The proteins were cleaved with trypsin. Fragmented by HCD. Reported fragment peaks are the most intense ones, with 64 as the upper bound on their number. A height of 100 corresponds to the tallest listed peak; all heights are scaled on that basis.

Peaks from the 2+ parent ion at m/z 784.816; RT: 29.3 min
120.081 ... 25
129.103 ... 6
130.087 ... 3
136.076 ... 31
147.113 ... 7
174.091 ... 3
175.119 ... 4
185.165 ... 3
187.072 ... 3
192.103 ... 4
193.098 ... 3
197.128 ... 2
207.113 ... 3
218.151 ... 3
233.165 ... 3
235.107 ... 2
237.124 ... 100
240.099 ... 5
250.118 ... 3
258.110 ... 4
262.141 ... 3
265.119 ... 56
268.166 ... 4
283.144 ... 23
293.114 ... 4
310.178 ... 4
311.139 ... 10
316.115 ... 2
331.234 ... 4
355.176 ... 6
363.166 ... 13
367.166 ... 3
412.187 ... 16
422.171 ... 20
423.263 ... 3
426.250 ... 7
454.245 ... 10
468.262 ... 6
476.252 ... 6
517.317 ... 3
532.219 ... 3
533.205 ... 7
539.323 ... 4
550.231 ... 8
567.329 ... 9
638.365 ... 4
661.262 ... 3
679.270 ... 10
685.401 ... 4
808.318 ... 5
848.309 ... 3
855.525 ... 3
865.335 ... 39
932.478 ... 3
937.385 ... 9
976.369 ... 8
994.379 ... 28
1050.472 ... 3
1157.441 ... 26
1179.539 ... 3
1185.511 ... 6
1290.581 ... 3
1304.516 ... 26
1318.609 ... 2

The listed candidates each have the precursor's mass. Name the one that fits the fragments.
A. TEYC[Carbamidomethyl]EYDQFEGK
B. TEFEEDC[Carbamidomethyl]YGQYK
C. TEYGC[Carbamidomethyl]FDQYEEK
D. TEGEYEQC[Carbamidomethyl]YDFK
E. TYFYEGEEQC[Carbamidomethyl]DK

E fits best. Matched b and y ion counts: 1 for A, 2 for B, 1 for C, 1 for D and 12 for E.

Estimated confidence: 0.99
Fragment annotation: 120.081 -> F immonium | 129.103 -> y1-H2O+ | 130.087 -> y1-NH3+ | 136.076 -> Y immonium | 147.113 -> y1+ | 187.072 -> internal EG | 237.124 -> a2+ | 240.099 -> internal EQ-H2O | 258.110 -> internal EQ | 262.141 -> y2+ | 265.119 -> b2+ | 283.144 -> internal YF-CO | 293.114 -> internal YE | 311.139 -> internal YF | 316.115 -> internal EGE | 412.187 -> b3+ | 422.171 -> y3+ | 532.219 -> y4-H2O+ | 533.205 -> y4-NH3+ | 550.231 -> y4+ | 661.262 -> y5-H2O+ | 679.270 -> y5+ | 808.318 -> y6+ | 848.309 -> y7-NH3+ | 865.335 -> y7+ | 976.369 -> y8-H2O+ | 994.379 -> y8+ | 1157.441 -> y9+ | 1304.516 -> y10+